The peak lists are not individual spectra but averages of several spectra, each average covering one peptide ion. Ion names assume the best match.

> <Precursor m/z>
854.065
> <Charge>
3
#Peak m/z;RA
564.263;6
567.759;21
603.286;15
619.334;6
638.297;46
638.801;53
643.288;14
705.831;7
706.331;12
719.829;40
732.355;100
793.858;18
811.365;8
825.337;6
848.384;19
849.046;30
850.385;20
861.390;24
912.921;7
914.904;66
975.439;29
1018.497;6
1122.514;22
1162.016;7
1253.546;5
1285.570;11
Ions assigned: 732.355 = y8, 914.904 = b16^2+, 638.801 = b12^2+ isotope, 638.297 = b12^2+, 719.829 = b13^2+, 975.439 = y10, 861.390 = y9, 1122.514 = y11, 850.385 = b15^2+, 848.384 = precursor-NH3^3+, 643.288 = y12^2+, 1285.570 = y12, 564.263 = y6, 1018.497 = b9
Potential peptides:
* RHEAQDAPIDAAYFNEPAGSSSAR | 90%
Formula: C108H162N34O39 | Share of listed intensity explained: 76%

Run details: The biological source of the sample is Zea mays. MS2 fragmentation method: CID.